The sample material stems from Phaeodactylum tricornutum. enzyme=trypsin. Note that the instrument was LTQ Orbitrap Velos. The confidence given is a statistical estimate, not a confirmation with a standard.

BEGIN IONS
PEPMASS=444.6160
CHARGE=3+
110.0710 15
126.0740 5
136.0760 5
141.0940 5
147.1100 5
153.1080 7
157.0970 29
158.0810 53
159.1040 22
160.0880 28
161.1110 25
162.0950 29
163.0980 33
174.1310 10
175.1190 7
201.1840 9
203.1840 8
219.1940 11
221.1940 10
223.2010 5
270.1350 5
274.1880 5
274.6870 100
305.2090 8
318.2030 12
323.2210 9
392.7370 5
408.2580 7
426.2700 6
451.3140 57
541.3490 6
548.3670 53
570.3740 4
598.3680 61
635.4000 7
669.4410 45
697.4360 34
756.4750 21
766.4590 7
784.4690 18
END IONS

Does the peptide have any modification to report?
Yes. Modification(s): an iTRAQ 8-plex tag on K10.

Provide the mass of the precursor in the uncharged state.
Applying (m/z − 1.00728) × 3 yields 1330.826 Da.

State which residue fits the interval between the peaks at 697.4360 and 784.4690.
Gap: 87.0330 | Match: serine (S) | Residue mass: 87.0320

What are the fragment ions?
451.3140: y1
548.3670: y2
274.6870: y2(2+)
635.4000: y3
318.2030: y3(2+)
541.3490: b5
598.3680: b6
697.4360: b7
784.4690: b8
392.7370: b8(2+)
766.4590: b8-18
570.3740: a6
669.4410: a7
756.4750: a8
157.0970: int. GV
305.2090: tag ion

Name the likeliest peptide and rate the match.
IRGTIGVSPK[iTRAQ8plex]
Probability correct: 98%

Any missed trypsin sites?
1: after R2.